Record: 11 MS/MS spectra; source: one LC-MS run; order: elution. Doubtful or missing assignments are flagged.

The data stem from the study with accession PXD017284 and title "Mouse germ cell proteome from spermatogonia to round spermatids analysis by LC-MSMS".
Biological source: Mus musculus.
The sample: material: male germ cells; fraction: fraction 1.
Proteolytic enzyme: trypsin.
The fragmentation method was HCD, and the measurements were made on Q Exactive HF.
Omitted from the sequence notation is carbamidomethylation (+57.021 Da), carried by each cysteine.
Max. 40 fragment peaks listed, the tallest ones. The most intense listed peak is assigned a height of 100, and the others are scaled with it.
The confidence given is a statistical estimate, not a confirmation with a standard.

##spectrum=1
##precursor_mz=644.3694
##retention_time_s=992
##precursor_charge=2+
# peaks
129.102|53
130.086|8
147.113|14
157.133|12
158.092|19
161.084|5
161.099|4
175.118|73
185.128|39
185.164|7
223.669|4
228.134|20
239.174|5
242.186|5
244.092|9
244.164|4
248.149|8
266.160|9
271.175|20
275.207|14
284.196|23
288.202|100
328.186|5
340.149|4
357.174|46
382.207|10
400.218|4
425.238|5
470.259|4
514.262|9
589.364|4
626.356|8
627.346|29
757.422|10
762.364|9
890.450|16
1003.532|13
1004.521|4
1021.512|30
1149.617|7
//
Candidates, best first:
1) LAVLKEENDKK as its M+1 isotope (0.99)
Explained intensity: 30%
Bond coverage: 6 of 10
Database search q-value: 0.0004
From protein: Tyrosine-protein kinase BAZ1B (Baz1b, Q9Z277)
What each peak is:
- 147.113: y_1
- 275.207: y_2
- 762.364: y_6
- 890.450: y_7
- 1003.532: y_8
- 185.128: b_2
- 284.196: b_3
- 129.102: y_1-18
- 130.086: y_1-17
- 157.133: a_2

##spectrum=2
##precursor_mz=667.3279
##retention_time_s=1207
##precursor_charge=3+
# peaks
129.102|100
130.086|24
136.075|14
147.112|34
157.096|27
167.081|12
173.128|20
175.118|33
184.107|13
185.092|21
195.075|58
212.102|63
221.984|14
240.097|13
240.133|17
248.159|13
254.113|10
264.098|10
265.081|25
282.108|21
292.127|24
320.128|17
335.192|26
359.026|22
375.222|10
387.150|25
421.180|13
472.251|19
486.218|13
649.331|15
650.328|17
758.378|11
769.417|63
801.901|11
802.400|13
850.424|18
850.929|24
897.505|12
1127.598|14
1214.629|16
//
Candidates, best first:
1) NPSPSSDVSTEKPSIHSTK as its M+2 isotope (0.99)
Explained intensity: 70%
Bond coverage: 12 of 18
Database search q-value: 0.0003
From protein: Polycomb protein SCMH1 (Scmh1, Q8K214)
What each peak is:
- 147.112: y_1
- 248.159: y_2
- 335.192: y_3
- 472.251: y_4
- 769.417: y_7
- 897.505: y_8
- 1127.598: y_10
- 1214.629: y_11
- 758.378: y_14(2+)
- 801.901: y_15(2+)
- 850.424: y_16(2+)
- 212.102: b_2
- 129.102: y_1-18
- 130.086: y_1-17
- 195.075: b_2-17
- 282.108: b_3-17
- 184.107: a_2
- 157.096: int(PS-28)
- 167.081: int(PS-18)
- 185.092: int(PS)
- 387.150: int(PSSD)
- 486.218: int(PSSDV)
- 802.400: y_15(2+) isotope
- 850.929: y_16(2+) isotope

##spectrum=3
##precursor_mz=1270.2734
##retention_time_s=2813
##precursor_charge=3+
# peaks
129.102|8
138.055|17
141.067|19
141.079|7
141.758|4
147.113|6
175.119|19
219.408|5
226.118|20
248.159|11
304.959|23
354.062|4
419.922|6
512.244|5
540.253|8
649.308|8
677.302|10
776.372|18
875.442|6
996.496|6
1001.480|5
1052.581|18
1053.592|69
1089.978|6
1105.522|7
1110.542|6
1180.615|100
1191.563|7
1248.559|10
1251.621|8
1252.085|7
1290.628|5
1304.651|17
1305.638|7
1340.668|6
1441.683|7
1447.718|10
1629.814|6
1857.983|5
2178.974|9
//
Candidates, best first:
1) SDVTHHVVTSQLPQVPSGAGSRPVGEQEEEEYETK as its M+2 isotope (0.60)
2) other (0.40)
What each peak is:
- 147.113: y_1
- 248.159: y_2
- 2178.974: y_20
- 1089.978: y_20(2+)
- 1252.085: y_23(2+)
- 677.302: b_6
- 776.372: b_7
- 875.442: b_8
- 1191.563: b_11
- 1304.651: b_12
- 129.102: y_1-18
- 649.308: a_6

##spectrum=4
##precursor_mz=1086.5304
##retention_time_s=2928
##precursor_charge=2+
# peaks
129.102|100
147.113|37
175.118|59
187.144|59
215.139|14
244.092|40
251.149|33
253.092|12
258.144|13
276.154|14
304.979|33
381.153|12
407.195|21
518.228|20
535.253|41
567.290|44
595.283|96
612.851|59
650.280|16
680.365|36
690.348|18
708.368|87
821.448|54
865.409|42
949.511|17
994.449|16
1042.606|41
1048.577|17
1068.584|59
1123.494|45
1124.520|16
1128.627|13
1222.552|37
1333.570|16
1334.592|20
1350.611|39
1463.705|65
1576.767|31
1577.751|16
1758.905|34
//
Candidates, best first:
1) TIQDHLLQVEESKDQMEK as its M+1 isotope (0.99)
Explained intensity: 72%
Bond coverage: 13 of 17
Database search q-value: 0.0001
From protein: Nucleoprotein TPR (Tpr, F6ZDS4)
What each peak is:
- 147.113: y_1
- 276.154: y_2
- 407.195: y_3
- 535.253: y_4
- 650.280: y_5
- 865.409: y_7
- 994.449: y_8
- 1123.494: y_9
- 1222.552: y_10
- 1350.611: y_11
- 1463.705: y_12
- 1576.767: y_13
- 215.139: b_2
- 595.283: b_5
- 708.368: b_6
- 821.448: b_7
- 949.511: b_8
- 1048.577: b_9
- 129.102: y_1-18
- 258.144: y_2-18
- 518.228: y_4-17
- 690.348: b_6-18
- 187.144: a_2
- 567.290: a_5
- 244.092: int(QD)
- 251.149: int(HL)
- 253.092: int(DH)
- 381.153: int(QDH)

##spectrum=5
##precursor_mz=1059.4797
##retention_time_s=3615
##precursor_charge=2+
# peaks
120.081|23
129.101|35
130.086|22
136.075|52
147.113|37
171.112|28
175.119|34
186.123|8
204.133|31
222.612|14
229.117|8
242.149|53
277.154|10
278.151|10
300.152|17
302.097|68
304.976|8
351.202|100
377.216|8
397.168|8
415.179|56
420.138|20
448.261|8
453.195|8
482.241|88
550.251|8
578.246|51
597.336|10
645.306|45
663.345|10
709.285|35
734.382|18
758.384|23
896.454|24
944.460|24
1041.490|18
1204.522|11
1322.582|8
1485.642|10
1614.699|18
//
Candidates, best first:
1) GLAYVEYEN[+0.9840]ESQASQAVMK (0.90)
Explained intensity: 30%
Bond coverage: 11 of 18
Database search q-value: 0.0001
From protein: Spliceosome associated factor 3, U4/U6 recycling protein (Sart3, Q9JLI8)
What each peak is:
- 147.113: y_1
- 278.151: y_2
- 377.216: y_3
- 448.261: y_4
- 663.345: y_6
- 734.382: y_7
- 1322.582: y_12
- 1485.642: y_13
- 1614.699: y_14
- 171.112: b_2
- 242.149: b_3
- 129.101: y_1-18
- 130.086: y_1-17
- 136.075: imm Y

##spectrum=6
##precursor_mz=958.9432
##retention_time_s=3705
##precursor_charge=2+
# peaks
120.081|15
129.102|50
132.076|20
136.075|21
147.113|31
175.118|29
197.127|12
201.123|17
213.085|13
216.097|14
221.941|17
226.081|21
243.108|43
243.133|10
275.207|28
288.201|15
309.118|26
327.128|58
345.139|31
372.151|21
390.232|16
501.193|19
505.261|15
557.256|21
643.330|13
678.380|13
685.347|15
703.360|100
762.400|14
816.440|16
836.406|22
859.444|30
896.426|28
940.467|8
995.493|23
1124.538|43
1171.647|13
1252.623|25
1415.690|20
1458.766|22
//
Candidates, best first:
1) NQEEYKEVNFMSELR as its M+1 isotope (0.99)
Explained intensity: 34%
Bond coverage: 9 of 14
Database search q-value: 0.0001
From protein: Targeting protein for Xklp2 (Tpx2, A2APB8)
What each peak is:
- 175.118: y_1
- 288.201: y_2
- 896.426: y_7
- 995.493: y_8
- 1124.538: y_9
- 1252.623: y_10
- 1415.690: y_11
- 243.108: b_2
- 372.151: b_3
- 501.193: b_4
- 226.081: b_2-17
- 120.081: imm F
- 136.075: imm Y

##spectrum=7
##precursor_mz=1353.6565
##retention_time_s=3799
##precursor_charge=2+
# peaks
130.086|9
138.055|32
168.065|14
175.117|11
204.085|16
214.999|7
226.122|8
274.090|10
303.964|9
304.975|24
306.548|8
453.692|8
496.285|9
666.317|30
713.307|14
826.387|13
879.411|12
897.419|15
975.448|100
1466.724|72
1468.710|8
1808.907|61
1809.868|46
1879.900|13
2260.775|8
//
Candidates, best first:
1) AGSGEDPVLAPSGTPPPSIPPDETFGGR as its M+1 isotope (0.90)
Explained intensity: 69%
Bond coverage: 7 of 27
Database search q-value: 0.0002
From protein: Proline-, glutamic acid- and leucine-rich protein 1 (Pelp1, Q9DBD5)
What each peak is:
- 175.117: y_1
- 666.317: y_6
- 975.448: y_9
- 1466.724: y_14
- 1808.907: y_18
- 1879.900: y_19
- 713.307: b_8
- 826.387: b_9
- 897.419: b_10
- 879.411: b_10-18
- 1809.868: b_20-18

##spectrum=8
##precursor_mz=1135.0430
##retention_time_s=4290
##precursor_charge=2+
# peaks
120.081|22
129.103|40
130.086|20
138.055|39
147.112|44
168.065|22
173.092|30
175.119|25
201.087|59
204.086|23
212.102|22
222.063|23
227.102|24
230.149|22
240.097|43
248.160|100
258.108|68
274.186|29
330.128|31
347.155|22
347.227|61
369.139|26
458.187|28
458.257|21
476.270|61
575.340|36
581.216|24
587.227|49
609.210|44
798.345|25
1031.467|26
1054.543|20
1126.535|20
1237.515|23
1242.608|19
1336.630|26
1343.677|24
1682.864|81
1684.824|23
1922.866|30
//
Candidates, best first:
1) AEEQEPELTSTPNFVVEVTK + a sodium ion in place of a proton (+21.982 Da) (site open) (0.90)
From protein: Complement component 1 Q subcomponent-binding protein, mitochondrial (C1qbp, Q8R5L1)
What each peak is:
- 147.112: y_1
- 248.160: y_2
- 347.227: y_3
- 476.270: y_4
- 575.340: y_5
- 1682.864: y_15
- 201.087: b_2
- 330.128: b_3
- 458.187: b_4
- 587.227: b_5
- 1237.515: b_11
- 1922.866: b_17
- 129.103: y_1-18
- 130.086: y_1-17
- 230.149: y_2-18
- 458.257: y_4-18
- 173.092: a_2
- 1126.535: precursor-17(2+)
- 212.102: int(PN)
- 227.102: int(EP)
- 240.097: int(EQ-18)
- 258.108: int(EQ)
- 120.081: imm F

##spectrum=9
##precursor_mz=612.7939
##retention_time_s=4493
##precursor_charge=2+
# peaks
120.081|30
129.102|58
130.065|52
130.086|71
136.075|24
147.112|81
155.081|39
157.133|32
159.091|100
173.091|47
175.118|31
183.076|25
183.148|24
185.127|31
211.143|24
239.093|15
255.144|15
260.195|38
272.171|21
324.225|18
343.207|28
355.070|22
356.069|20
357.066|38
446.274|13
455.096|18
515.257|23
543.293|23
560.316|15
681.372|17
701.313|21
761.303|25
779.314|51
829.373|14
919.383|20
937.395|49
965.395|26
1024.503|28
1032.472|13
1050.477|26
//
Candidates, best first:
1) EADDIVNWLK plus a sodium ion in place of a proton (+21.982 Da), site not determined (0.90)
From protein: Protein disulfide-isomerase (P4hb, P09103)
What each peak is:
- 147.112: y_1
- 260.195: y_2
- 446.274: y_3
- 560.316: y_4
- 1024.503: y_8
- 779.314: b_7
- 965.395: b_8
- 129.102: y_1-18
- 130.086: y_1-17
- 543.293: y_4-17
- 183.076: b_2-18
- 761.303: b_7-18
- 173.091: a_2
- 937.395: a_8
- 159.091: imm W

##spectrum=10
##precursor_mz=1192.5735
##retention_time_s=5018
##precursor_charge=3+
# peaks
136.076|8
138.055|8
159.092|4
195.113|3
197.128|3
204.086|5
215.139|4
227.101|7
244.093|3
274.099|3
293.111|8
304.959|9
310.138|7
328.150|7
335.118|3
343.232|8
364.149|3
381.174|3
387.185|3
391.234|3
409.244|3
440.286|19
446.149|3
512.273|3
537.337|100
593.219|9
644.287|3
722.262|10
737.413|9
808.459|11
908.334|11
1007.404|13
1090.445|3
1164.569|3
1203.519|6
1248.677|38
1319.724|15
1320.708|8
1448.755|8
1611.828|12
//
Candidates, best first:
1) DSDQFEWVTIEQSGELVYEAPETIAAEPPPVK as its M+1 isotope (0.90)
Explained intensity: 88%
Bond coverage: 14 of 31
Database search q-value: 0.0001
From protein: Dual E2 ubiquitin-conjugating enzyme/E3 ubiquitin-protein ligase BIRC6 (Birc6, O88738)
What each peak is:
- 343.232: y_3
- 440.286: y_4
- 537.337: y_5
- 737.413: y_7
- 808.459: y_8
- 1248.677: y_12
- 1319.724: y_13
- 1448.755: y_14
- 1611.828: y_15
- 446.149: b_4
- 593.219: b_5
- 722.262: b_6
- 908.334: b_7
- 1007.404: b_8
- 1090.445: b_9-18
- 1203.519: b_10-18
- 195.113: int(PP)
- 197.128: int(PV)
- 215.139: int(TI)
- 227.101: int(PE)
- 244.093: int(DQ)
- 293.111: int(YE)
- 310.138: int(PET-18)
- 328.150: int(PET)
- 364.149: int(YEA)
- 387.185: int(SGEL)
- 391.234: int(PPPV)
- 512.273: int(PETIA)
- 136.076: imm Y
- 159.092: imm W

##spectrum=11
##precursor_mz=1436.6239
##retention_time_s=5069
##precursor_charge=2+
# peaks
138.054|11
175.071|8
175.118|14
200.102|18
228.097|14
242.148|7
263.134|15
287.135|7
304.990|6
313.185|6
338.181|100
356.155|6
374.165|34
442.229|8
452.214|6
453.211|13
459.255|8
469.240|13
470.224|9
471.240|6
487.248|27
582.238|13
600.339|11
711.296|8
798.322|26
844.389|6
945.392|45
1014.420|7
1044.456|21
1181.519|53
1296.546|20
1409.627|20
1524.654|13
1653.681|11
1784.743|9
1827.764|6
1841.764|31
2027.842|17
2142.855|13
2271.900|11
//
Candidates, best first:
1) SSAQLLEDWGMEDIDHVFSEEDYR as its M+1 isotope (0.99)
Explained intensity: 91%
Bond coverage: 20 of 23
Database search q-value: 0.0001
From protein: Chromodomain-helicase-DNA-binding protein 4 (Chd4, Q6PDQ2)
What each peak is:
- 175.118: y_1
- 338.181: y_2
- 453.211: y_3
- 711.296: y_5
- 798.322: y_6
- 945.392: y_7
- 1044.456: y_8
- 1181.519: y_9
- 1296.546: y_10
- 1409.627: y_11
- 1524.654: y_12
- 1653.681: y_13
- 1784.743: y_14
- 1841.764: y_15
- 2027.842: y_16
- 1014.420: y_16(2+)
- 2142.855: y_17
- 2271.900: y_18
- 175.071: b_2
- 374.165: b_4
- 487.248: b_5
- 600.339: b_6
- 844.389: b_8
- 1827.764: b_16
- 228.097: b_3-18
- 356.155: b_4-18
- 469.240: b_5-18
- 470.224: b_5-17
- 459.255: a_5
- 200.102: int(AQ)
- 242.148: int(QL)
- 287.135: int(SAQ)
- 313.185: int(AQL)
- 471.240: int(LLED)